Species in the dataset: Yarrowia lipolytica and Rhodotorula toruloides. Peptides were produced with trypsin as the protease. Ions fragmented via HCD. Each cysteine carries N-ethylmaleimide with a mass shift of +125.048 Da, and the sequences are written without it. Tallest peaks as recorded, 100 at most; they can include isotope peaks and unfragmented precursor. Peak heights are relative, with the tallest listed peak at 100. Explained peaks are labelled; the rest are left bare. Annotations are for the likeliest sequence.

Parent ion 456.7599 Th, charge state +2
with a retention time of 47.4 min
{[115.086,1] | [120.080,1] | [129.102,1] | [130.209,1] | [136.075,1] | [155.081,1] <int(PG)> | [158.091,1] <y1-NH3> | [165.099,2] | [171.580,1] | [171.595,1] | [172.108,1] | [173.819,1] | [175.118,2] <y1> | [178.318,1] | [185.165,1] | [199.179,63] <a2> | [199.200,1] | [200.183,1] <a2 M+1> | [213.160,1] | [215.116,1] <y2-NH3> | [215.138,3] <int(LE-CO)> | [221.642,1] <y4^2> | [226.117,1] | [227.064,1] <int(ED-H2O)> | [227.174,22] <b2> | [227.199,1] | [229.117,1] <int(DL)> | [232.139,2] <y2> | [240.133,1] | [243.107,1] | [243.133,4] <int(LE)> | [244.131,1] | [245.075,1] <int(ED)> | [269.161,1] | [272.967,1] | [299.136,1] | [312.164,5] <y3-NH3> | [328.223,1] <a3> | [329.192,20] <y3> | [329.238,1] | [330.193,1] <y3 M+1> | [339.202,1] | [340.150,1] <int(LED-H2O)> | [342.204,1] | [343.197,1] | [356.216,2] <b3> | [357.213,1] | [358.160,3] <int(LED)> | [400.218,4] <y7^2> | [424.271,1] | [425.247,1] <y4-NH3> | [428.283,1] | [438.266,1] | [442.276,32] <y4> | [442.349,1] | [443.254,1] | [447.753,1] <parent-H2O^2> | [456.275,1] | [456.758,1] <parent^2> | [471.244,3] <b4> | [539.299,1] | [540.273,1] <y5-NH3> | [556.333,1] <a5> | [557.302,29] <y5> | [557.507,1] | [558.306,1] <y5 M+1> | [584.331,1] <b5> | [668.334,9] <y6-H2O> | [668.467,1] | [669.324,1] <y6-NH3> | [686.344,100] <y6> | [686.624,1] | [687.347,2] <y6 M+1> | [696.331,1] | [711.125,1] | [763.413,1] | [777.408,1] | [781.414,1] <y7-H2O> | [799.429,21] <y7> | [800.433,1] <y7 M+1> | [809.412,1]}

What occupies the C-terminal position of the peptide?
The residue is arginine (R).

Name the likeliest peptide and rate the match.
1) LLEDLPGR, confident, 99%